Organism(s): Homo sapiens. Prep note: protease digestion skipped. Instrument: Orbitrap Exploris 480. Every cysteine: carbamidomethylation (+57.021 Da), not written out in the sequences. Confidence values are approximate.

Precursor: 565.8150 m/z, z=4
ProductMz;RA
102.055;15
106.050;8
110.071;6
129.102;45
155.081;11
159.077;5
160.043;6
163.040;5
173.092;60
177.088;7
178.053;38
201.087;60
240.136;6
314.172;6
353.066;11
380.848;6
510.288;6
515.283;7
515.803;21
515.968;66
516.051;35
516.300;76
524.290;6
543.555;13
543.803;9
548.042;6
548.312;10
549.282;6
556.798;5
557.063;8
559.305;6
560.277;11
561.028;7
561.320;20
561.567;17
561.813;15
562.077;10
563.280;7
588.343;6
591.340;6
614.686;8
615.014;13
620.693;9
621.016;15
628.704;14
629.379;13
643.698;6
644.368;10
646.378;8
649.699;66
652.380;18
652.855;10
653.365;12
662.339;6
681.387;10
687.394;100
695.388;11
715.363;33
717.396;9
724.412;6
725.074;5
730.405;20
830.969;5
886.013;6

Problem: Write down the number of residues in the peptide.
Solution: Peptide length = 20 residues.

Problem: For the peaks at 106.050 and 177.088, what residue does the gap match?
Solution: The gap is 71.038, which matches alanine (A), residue mass 71.037.

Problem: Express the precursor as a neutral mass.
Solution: The m/z less the proton mass (1.00728), all multiplied by 4, is 2259.231 Da.

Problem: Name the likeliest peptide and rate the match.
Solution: AELSAKDLKEKKEKVEEKAS
Probability: 99%

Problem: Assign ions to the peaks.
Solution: E immonium (102.055); y(1) (106.050); y(2)-H2O (159.077); a(2) (173.092); y(2) (177.088); b(2) (201.087); b(3) (314.172); y(9)-H2O++ (515.283); y(13)+++ (515.968); y(13)+++ isotope (516.300); y(9)++ (524.290); parent-H2O++++ (561.320); parent-NH3++++ (561.567); parent-NH3++++ isotope (561.813); y(10)++ (588.343); y(16)+++ (620.693); y(17)+++ (649.699); y(11)++ (652.855); y(6) (662.339); y(18)+++ (687.394); b(18)+++ (695.388); b(7) (715.363); y(19)+++ (730.405); y(14)++ (830.969); y(15)-H2O++ (886.013)

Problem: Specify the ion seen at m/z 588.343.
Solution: m/z 588.343 is identified as y(10)++, representing the last 10 residues (KKEKVEEKAS), charge 2+.

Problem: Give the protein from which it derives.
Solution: Parathymosin (PTMS, P20962), residues 10 to 29.

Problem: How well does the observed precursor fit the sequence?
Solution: The computed m/z is 565.8153; the error is therefore -0.6 ppm.

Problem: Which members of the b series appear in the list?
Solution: b2, b3, b7 and b18.